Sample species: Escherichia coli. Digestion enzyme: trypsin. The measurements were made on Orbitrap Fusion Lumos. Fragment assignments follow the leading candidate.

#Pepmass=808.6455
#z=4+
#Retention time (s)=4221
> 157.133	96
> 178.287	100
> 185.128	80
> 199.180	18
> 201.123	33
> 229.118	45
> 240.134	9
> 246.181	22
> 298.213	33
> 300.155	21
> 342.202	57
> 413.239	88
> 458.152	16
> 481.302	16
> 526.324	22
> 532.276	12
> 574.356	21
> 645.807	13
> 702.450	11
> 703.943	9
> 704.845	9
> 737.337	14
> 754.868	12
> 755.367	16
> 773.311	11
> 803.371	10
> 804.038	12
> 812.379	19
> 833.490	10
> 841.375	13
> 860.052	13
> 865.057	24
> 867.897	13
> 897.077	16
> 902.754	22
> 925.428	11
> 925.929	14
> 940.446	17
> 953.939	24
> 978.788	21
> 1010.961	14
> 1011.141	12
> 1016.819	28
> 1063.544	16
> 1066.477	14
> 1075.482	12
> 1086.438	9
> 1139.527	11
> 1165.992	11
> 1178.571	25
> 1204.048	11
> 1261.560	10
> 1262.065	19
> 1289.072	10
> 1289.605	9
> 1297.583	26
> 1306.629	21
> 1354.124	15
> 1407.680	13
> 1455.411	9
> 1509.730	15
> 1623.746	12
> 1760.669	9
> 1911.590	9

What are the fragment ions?
246.181 [y2], 574.356 [y5], 702.450 [y6], 833.490 [y7], 1063.544 [y9], 532.276 [y9^2], 1178.571 [y10], 1306.629 [y11], 1407.680 [y12], 754.868 [y13^2], 1623.746 [y14], 812.379 [y14^2], 925.428 [y16^2], 953.939 [y17^2], 1010.961 [y18^2], 1075.482 [y19^2], 1139.527 [y20^2], 1204.048 [y21^2], 1261.560 [y22^2], 841.375 [y22^3], 865.057 [y23^3], 902.754 [y24^3], 940.446 [y25^3], 978.788 [y26^3], 185.128 [b2], 298.213 [b3], 413.239 [b4], 526.324 [b5], 1289.605 [y11-NH3], 803.371 [y14-H2O^2], 867.897 [y15-H2O^2], 1066.477 [y19-H2O^2], 157.133 [a2], 201.123 [int. SI], 229.118 [int. LD], 300.155 [int. LAD], 342.202 [int. LLD], 755.367 [y13^2 iso1], 925.929 [y16^2 iso1], 1262.065 [y22^2 iso1]

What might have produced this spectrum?
* ALLDILADEKENGPEDTTQDDDMKQSIVK 99%

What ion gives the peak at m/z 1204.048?
The identity of the m/z 1204.048 peak is y21^2: the last 21 residues (EKENGPEDTTQDDDMKQSIVK), charge 2+.

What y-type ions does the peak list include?
y2, y5, y6, y7, y9, y10, y11, y12, y13, y14, y16, y17, y18, y19, y20, y21, y22, y23, y24, y25 and y26.

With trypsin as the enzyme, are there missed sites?
2 (after K10 and K24).

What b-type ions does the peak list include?
b2, b3, b4 and b5.